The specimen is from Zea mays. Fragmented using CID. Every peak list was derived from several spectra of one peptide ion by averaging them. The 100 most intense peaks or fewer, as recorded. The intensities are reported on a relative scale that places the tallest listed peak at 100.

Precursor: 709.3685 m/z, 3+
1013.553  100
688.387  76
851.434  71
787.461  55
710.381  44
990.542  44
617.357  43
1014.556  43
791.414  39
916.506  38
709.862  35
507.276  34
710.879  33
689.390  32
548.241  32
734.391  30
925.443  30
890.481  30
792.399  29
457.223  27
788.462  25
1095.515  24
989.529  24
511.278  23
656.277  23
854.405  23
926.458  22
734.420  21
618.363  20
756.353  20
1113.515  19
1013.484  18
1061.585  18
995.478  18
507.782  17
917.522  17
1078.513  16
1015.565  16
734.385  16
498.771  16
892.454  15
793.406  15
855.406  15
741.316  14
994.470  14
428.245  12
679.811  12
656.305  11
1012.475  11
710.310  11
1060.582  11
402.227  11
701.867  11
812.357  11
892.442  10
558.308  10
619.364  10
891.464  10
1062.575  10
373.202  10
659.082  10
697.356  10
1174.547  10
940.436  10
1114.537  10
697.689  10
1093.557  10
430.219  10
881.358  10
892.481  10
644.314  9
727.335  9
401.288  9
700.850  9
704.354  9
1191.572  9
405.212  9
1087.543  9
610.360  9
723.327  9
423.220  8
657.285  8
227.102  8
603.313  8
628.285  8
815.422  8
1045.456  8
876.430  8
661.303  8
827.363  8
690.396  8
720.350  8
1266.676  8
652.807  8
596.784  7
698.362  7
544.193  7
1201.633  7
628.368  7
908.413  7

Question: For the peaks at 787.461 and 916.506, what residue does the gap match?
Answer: The observed gap, 129.045, agrees with the residue mass of glutamate (E), 129.043.

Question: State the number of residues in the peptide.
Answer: Residues: 20.

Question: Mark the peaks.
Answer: 401.29 y(3), 617.36 y(5), 688.39 y(6), 787.46 y(7), 916.51 y(8), 1013.55 y(9), 507.28 y(9)++, 1201.63 y(11), 656.28 b(6), 854.41 b(8), 925.44 b(9), 1012.48 b(10), 1113.52 b(11), 498.77 y(9)-NH3++, 926.46 y(17)-NH3++, 994.47 b(10)-H2O, 1095.52 b(11)-H2O, 596.78 b(12)-H2O++, 661.30 b(13)-H2O++, 628.29 a(6), 507.78 y(9)++ isotope, 618.36 y(5) isotope, 619.36 y(5) 2nd isotope, 657.29 b(6) isotope, 689.39 y(6) isotope, 690.40 y(6) 2nd isotope, 788.46 y(7) isotope, 855.41 b(8) isotope, 917.52 y(8) isotope, 1014.56 y(9) isotope, 1015.57 y(9) 2nd isotope, 1114.54 b(11) isotope

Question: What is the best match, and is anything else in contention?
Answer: LGSTHC[+57.0215]VVASTPEVASELIR - confident, 99%

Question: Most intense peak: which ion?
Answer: m/z 1013.553 represents y(9), namely the last 9 residues (PEVASELIR), charge 1+.

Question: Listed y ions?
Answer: y3, y5, y6, y7, y8, y9 and y11.

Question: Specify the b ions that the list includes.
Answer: b6, b8, b9, b10 and b11.